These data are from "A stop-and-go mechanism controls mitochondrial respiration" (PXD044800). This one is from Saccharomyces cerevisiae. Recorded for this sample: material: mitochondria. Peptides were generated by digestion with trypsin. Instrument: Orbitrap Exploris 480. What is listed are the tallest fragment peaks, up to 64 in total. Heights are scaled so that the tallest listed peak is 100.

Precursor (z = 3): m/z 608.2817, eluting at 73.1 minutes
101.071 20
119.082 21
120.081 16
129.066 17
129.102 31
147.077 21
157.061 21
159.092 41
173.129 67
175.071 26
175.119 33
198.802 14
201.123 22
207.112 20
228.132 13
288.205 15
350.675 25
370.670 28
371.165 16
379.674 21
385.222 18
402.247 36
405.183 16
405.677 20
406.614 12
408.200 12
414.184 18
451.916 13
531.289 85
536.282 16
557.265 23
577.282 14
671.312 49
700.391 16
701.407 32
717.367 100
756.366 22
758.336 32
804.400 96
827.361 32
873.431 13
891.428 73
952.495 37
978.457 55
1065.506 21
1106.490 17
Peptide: IRN(deam)GDNSSSSSWENIR (confidence 0.90)
Modifications: deamidation on N3
Monoisotopic mass: 1821.8242 Da
Precursor error: -0.5 ppm
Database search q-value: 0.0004
Protein: PUP1 protein homolog (YIL077C, P40508)
Neutral mass: 1821.823 Da
Peak identities:
internal SS-CO	147.08
internal SS-H2O	157.06
Imm-W	159.09
internal SS	175.07
y1	175.12
internal NI	228.13
y2	288.21
y5-NH3++	350.68
b7-H2O++	370.67
b7-NH3++	371.17
b7++	379.67
b3	385.22
y3	402.25
b8-H2O++	414.18
y4	531.29
b5	557.27
b6	671.31
y5	717.37
b7	758.34
y6	804.40
b8-H2O	827.36
y7-H2O	873.43
y7	891.43
y8	978.46
y9	1065.51
b11	1106.49